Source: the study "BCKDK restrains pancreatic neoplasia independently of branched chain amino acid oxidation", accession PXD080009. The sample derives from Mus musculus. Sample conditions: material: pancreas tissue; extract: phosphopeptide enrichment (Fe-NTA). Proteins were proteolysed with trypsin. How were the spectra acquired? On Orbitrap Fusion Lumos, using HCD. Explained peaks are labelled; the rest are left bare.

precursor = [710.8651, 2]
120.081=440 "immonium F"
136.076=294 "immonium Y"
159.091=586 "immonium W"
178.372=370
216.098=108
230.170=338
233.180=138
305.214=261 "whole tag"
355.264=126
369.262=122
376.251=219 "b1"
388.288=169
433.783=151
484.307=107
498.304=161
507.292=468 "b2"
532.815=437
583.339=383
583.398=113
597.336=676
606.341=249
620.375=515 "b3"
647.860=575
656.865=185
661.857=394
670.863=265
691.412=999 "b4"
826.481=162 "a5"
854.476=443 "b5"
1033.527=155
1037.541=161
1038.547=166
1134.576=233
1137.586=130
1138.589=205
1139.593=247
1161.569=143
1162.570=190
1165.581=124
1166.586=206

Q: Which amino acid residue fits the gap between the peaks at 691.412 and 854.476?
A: The step is 163.064; tyrosine (Y) has residue mass 163.063 and matches it.

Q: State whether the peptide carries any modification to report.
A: Yes, it is modified: a TMTpro tag on the N-terminus.

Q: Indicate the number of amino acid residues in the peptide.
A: The peptide is 9 residues long.

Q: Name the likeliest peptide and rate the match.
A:
1) [TMTpro]-AMIAYWTNF | 95%